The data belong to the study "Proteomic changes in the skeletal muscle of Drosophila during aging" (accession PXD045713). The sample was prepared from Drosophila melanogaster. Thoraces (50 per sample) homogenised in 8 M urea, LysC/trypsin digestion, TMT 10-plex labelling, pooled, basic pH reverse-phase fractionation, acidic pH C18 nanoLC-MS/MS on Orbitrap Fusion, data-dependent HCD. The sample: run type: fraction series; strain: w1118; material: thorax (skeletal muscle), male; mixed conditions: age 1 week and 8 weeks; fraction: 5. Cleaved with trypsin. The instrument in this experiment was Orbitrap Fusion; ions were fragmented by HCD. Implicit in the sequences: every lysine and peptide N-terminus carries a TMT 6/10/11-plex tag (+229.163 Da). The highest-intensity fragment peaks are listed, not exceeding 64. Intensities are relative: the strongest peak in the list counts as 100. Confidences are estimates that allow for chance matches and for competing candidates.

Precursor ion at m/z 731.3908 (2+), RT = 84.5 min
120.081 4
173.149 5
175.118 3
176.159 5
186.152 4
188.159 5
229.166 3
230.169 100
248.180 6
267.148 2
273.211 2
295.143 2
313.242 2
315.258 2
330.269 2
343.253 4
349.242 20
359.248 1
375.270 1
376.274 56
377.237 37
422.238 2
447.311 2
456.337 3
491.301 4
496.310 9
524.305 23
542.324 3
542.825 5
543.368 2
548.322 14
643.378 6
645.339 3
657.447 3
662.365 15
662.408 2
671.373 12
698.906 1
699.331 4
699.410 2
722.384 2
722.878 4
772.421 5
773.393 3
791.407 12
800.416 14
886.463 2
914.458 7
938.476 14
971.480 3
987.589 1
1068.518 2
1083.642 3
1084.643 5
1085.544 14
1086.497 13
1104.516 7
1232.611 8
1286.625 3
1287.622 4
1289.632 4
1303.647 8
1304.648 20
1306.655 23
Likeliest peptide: FFFENGDK 0.99
Elemental formula: C64[13C]8H102N12[15N]2O18; Theoretical neutral mass: 1460.7706 Da; Precursor mass error: -2.4 ppm; Matched intensity: 72%; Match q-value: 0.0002; Protein match: Peroxidase (Pxd, Q01603); Residues: 607-614; Organism: Drosophila melanogaster
Annotation: 376.274 (y1+), 491.301 (y2+), 548.322 (y3+), 662.365 (y4+), 791.407 (y5+), 938.476 (y6+), 1085.544 (y7+), 377.237 (b1+), 524.305 (b2+), 671.373 (b3+), 800.416 (b4+), 914.458 (b5+), 971.480 (b6+), 1086.497 (b7+), 359.248 (y1-NH3+), 645.339 (y4-NH3+), 773.393 (y5-H2O+), 349.242 (a1+), 496.310 (a2+), 643.378 (a3+), 772.421 (a4+), 886.463 (a5+), 722.384 (prec-H2O++), 722.878 (prec-NH3++), 267.148 (internal-FF-CO), 295.143 (internal-FF), 120.081 (immonium F), 230.169 (whole tag)